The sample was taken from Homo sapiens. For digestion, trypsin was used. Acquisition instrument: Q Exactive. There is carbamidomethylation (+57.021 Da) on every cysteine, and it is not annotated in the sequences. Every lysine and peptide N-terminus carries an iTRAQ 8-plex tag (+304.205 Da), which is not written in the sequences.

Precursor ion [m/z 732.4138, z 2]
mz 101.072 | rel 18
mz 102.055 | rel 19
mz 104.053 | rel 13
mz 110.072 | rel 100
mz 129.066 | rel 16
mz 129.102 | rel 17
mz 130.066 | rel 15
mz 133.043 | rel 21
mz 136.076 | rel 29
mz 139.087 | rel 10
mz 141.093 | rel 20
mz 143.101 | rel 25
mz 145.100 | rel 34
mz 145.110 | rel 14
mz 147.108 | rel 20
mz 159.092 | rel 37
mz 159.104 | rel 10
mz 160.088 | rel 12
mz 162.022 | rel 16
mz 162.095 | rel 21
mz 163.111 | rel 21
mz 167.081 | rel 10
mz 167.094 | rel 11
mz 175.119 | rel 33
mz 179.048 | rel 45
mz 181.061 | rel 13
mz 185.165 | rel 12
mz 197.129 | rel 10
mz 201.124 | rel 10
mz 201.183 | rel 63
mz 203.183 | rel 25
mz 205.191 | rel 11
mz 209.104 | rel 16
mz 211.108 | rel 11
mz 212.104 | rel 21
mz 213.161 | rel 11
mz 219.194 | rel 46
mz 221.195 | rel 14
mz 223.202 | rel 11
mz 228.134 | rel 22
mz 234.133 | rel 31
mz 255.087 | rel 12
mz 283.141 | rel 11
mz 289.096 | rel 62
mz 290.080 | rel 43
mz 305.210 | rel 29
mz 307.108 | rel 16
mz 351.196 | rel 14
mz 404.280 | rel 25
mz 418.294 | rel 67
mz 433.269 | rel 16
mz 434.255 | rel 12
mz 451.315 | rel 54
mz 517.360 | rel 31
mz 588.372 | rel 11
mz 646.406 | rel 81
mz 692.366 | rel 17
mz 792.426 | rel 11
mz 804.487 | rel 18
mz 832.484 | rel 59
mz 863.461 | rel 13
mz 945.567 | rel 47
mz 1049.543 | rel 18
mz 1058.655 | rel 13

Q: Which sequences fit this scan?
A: LVEWIIVQC
Probability: 0.99

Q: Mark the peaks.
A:
101.072 Q immonium
102.055 E immonium
133.043 C(cam) immonium
159.092 W immonium
179.048 y1
289.096 y2-H2O
290.080 y2-NH3
305.210 intact tag
307.108 y2
418.294 b1
517.360 b2
646.406 b3
804.487 a4
832.484 b4
945.567 b5
1058.655 b6

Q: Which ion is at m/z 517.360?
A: The signal at m/z 517.360 is annotated b2: the first 2 residues (LV), charge 1+.